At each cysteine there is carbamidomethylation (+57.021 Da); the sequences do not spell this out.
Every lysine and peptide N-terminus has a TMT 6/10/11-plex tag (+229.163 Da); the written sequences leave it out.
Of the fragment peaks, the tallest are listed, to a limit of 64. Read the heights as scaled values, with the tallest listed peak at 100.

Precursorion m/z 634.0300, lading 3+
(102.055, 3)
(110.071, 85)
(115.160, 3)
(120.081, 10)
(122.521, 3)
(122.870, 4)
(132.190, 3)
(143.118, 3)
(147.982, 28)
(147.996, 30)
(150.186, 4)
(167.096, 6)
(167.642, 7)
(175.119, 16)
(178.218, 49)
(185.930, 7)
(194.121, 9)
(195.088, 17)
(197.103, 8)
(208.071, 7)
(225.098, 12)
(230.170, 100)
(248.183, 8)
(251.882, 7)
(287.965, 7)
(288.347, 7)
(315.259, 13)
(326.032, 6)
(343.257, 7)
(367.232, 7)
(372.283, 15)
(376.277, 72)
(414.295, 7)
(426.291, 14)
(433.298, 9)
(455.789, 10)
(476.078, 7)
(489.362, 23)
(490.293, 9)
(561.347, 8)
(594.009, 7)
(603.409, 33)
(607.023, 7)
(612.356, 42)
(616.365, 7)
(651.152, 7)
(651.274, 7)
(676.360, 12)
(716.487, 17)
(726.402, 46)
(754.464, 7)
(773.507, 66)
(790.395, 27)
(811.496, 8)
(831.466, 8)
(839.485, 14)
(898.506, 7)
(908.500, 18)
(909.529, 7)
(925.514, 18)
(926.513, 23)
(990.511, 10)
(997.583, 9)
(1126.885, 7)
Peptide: M(+15.99)IADNISHGLNLK, 99%
Elemental formula: C77[13C]8H144N20[15N]2O24S; Theoretical neutral mass: 1899.0654 Da; Precursor error: +1.5 ppm; Share of listed intensity explained: 58%; Backbone bonds with an ion: 10 of 12; From protein: AMP deaminase 1 (Ampd1, Q3V1D3); Location: 585-597; Protein's organism: Mus musculus; Precursor neutral mass: 1899.068 Da; Cleavage: one end was not made by the enzyme; Stretches of unproven order: M1-I2, A3-D4
Marked peaks: 376.277 y1; 489.362 y2; 603.409 y3; 716.487 y4; 773.507 y5; 455.789 y6++; 997.583 y7; 490.293 b2; 676.360 b4; 790.395 b5; 990.511 b7; 426.291 b2-CH4SO; 612.356 b4-CH4SO; 726.402 b5-CH4SO; 839.485 b6-CH4SO; 926.513 b7-CH4SO; 110.071 Imm-H; 230.170 tag ion

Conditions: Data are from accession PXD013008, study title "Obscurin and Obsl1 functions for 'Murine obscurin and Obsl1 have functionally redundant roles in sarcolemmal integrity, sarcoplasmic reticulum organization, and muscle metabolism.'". In terms of species, the sample is from Mus musculus. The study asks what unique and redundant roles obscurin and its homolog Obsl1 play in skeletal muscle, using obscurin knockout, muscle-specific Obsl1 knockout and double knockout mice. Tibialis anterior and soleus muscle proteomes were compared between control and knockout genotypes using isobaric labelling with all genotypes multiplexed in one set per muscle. Sample details: run type: fraction series; material: tibialis anterior muscle. The digesting enzyme was trypsin. Instrument: LTQ Orbitrap Elite (fragmentation by HCD).